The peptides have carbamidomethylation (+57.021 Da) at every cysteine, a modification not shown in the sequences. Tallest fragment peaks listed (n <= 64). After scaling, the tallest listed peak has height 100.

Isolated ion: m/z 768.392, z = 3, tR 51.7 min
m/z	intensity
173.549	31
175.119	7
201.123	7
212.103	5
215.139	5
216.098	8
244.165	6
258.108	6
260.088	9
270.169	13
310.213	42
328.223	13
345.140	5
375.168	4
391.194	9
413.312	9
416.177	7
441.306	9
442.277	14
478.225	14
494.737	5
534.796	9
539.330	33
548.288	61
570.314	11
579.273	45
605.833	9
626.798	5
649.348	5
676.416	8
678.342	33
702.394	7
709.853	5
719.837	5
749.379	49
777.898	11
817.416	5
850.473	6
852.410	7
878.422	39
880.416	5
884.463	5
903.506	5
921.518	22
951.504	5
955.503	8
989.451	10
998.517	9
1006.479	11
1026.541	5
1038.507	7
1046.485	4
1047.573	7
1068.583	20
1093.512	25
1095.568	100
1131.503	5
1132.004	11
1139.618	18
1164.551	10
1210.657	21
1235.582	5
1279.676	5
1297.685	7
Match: ALALGHLSSAFAASQEAVTSSER
Posterior probability: 0.99
Chemical formula: C98H159N29O35
Calculated mass: 2302.1553 Da
Protein: GPI-anchor transamidase component PIGS (Pigs, Q6PD26)
Protein positions: 478-500
Species: Mus musculus
Matched peaks:
173.549	31	?
175.119	7	y1
201.123	7	internal-LS
212.103	5	?
215.139	5	?
216.098	8	internal-SQ
244.165	6	?
258.108	6	internal-QE
260.088	9	?
270.169	13	?
310.213	42	?
328.223	13	?
345.140	5	internal-SQE
375.168	4	?
391.194	9	y3
413.312	9	?
416.177	7	internal-ASQE
441.306	9	?
442.277	14	?
478.225	14	y4
494.737	5	y9-18^2
534.796	9	b11^2
539.330	33	?
548.288	61	?
570.314	11	b12^2
579.273	45	y5
605.833	9	b13^2
626.798	5	?
649.348	5	b14^2
676.416	8	b7
678.342	33	y6
702.394	7	?
709.853	5	?
719.837	5	?
749.379	49	y7
777.898	11	b16^2
817.416	5	?
850.473	6	b9
852.410	7	?
878.422	39	y8
880.416	5	?
884.463	5	?
903.506	5	b10-18
921.518	22	b10
951.504	5	?
955.503	8	?
989.451	10	y9-17
998.517	9	?
1006.479	11	y9
1026.541	5	?
1038.507	7	?
1046.485	4	?
1047.573	7	?
1068.583	20	b11
1093.512	25	y10
1095.568	100	?
1131.503	5	?
1132.004	11	?
1139.618	18	b12
1164.551	10	y11
1210.657	21	b13
1235.582	5	y12
1279.676	5	b14-18
1297.685	7	b14
Further peaks fit a co-eluting peptide: LTLLPPTSPGDTVPK, 2+, precursor 768.44. Ions: b2 215.139, y2 244.165, b3 328.223, b4 441.306, y10 998.517, y11 1095.568

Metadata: The origin of the sample is Mus musculus. Sample details: material: macrophage protein extract; treatment: LPS stimulation overnight; dose: 500 ng/ml LPS; extract: immunoprecipitation with biotinylated monoclonal antibody. Enzymatic digestion was performed using trypsin. Instrument and fragmentation method: Orbitrap Fusion Lumos, HCD.